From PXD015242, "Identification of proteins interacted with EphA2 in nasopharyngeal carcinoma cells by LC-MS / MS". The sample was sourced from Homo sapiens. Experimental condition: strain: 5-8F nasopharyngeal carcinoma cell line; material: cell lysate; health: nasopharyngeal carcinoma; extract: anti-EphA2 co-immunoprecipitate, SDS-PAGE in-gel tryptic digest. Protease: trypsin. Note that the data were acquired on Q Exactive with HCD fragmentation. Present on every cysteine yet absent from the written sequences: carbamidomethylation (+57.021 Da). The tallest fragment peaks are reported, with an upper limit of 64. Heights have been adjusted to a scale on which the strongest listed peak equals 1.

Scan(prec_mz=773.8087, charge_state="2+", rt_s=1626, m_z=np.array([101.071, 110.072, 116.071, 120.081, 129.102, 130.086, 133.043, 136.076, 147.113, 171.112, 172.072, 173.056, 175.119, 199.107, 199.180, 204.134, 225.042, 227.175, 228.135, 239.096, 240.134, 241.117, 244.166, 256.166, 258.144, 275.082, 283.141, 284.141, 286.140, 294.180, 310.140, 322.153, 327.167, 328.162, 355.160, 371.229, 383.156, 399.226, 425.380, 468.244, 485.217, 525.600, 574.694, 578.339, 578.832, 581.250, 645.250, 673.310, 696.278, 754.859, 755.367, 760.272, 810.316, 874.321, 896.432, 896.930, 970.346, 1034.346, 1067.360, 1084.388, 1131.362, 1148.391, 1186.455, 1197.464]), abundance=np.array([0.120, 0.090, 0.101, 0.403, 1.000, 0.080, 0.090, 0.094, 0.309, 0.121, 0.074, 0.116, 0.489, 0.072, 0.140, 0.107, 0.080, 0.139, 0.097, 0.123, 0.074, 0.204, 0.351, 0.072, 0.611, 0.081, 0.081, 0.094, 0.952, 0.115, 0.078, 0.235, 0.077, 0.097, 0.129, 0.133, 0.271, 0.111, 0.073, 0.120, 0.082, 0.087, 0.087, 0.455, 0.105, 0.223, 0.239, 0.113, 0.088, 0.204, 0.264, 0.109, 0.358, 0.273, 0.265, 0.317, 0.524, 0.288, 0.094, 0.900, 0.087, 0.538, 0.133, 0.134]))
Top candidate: N[+0.9840]GLLNCNDCYM[+15.9949]R (confidence 98%)
Molecular formula: C60H95N19O23S3 | Error: +1.2 ppm | Protein match: LIM and calponin homology domains-containing protein 1 (LIMCH1, Q9UPQ0) | Residues: 1062-1073 | Taxon: Homo sapiens | Residues the ladder does not order: N1-G2
Identified fragments: 286.140 (b3), 1084.388 (y8-CH4SO), 258.144 (a3), 1148.391 (y8), 970.346 (y7-CH4SO), 175.119 (y1), 810.316 (y6-CH4SO), 1034.346 (y7), 874.321 (y6), 645.250 (y4), 322.153 (y2), 581.250 (y4-CH4SO), 371.229 (a4), 173.056 (b2), 399.226 (b4), 760.272 (y5), 136.076 (Y immonium), 133.043 (C(cam) immonium), 696.278 (y5-CH4SO), 1131.362 (y8-NH3), 574.694 (y8++), 485.217 (y3)